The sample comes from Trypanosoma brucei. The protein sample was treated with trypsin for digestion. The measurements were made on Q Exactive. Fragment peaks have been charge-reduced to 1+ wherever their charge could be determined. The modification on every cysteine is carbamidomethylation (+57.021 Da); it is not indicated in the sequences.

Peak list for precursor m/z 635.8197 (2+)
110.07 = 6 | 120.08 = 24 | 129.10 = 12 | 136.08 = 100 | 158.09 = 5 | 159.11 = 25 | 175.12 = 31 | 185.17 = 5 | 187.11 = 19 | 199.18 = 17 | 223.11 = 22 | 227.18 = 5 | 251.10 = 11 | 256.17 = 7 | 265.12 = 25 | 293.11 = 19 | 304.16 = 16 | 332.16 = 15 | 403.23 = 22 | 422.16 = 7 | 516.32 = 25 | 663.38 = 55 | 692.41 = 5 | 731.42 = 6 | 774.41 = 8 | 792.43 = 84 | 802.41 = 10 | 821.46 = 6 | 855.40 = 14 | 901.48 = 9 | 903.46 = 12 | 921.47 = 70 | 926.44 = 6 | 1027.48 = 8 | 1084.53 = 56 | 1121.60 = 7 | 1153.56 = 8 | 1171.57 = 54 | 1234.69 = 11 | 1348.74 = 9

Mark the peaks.
120.08 F immonium, 136.08 Y immonium, 158.09 y1-NH3, 159.11 a2, 175.12 y1, 187.11 b2, 223.11 internal SY-CO, 251.10 internal SY, 265.12 internal YE-CO, 293.11 internal YE, 304.16 y2, 332.16 b3-H2O, 403.23 y3, 422.16 internal YEE, 516.32 y4, 663.38 y5, 774.41 y6-H2O, 792.43 y6, 903.46 y7-H2O, 921.47 y7, 1084.53 y8, 1153.56 y9-H2O, 1171.57 y9

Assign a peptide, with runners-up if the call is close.
* VSYEEFLVER (very high)